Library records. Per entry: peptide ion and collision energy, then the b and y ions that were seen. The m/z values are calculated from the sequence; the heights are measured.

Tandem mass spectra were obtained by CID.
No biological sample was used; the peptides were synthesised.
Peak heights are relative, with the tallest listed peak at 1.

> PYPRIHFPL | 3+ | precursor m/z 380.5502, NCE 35
```text
456.248 = 1.00 b7++
229.155 = 0.38 y2
440.264 = 0.37 y7++
504.774 = 0.18 b8++
521.795 = 0.08 y8++
261.123 = 0.07 b2
514.277 = 0.07 b4
358.176 = 0.06 b3
764.420 = 0.04 b6
```

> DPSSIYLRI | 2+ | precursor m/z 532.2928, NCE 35
```text
564.350 = 1.00 y4
466.745 = 0.81 b8++
677.434 = 0.42 y5
764.466 = 0.30 y6
401.287 = 0.25 y3
288.203 = 0.20 y2
851.499 = 0.20 y7
474.779 = 0.19 y8++
500.235 = 0.17 b5
300.119 = 0.13 b3
663.298 = 0.13 b6
776.383 = 0.12 b7
213.087 = 0.10 b2
387.151 = 0.10 b4
932.484 = 0.10 b8
426.253 = 0.09 y7++
282.679 = 0.08 y4++
339.221 = 0.03 y5++
382.737 = 0.02 y6++
```

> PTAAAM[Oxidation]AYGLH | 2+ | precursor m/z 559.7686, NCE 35
```text
920.429 = 1.00 y9
778.355 = 0.82 y7
849.392 = 0.53 y8
707.318 = 0.44 y6
963.460 = 0.33 b10
326.182 = 0.29 y3
489.246 = 0.26 y4
850.376 = 0.26 b9
341.182 = 0.20 b4
1021.477 = 0.20 y10
793.355 = 0.19 b8
199.108 = 0.16 b2
270.145 = 0.16 b3
630.292 = 0.13 b7
412.219 = 0.12 b5
460.718 = 0.10 y9++
511.242 = 0.10 y10++
269.161 = 0.04 y2
389.681 = 0.04 y7++
354.163 = 0.02 y6++
```